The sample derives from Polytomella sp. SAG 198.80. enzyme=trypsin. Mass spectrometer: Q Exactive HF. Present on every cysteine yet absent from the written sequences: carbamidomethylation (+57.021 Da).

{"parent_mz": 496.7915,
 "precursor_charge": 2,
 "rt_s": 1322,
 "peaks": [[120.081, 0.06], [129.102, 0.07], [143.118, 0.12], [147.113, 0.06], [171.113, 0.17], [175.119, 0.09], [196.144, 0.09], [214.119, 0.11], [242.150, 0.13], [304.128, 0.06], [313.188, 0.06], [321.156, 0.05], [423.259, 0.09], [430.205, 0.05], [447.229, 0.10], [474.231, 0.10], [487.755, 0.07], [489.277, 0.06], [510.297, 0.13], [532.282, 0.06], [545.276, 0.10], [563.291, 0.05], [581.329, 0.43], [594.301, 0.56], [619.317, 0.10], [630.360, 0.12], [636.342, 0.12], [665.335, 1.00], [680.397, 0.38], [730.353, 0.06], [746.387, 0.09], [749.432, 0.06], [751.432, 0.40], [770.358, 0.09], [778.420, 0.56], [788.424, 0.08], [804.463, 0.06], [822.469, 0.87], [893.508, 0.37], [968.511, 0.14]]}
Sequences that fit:
1. VAAAVASYLK, probability 0.99
Molecular formula: C46H77N11O13
Calculated mass: 991.5702 Da
Precursor error: -1.8 ppm
Cleavages seen: 8 of 9
Source protein: Clathrin heavy chain (PPAR00522_LOCUS12783, A0A7S0V4E8)
Explained peaks: 822.469 [y8], 581.329 [y5], 751.432 [y7], 680.397 [y6], 893.508 [y9], 171.113 [b2], 242.150 [b3], 510.297 [y4], 143.118 [a2], 214.119 [internal AAA], 423.259 [y3], 129.102 [y1-H2O], 313.188 [b4], 147.113 [y1], 804.463 [y8-H2O]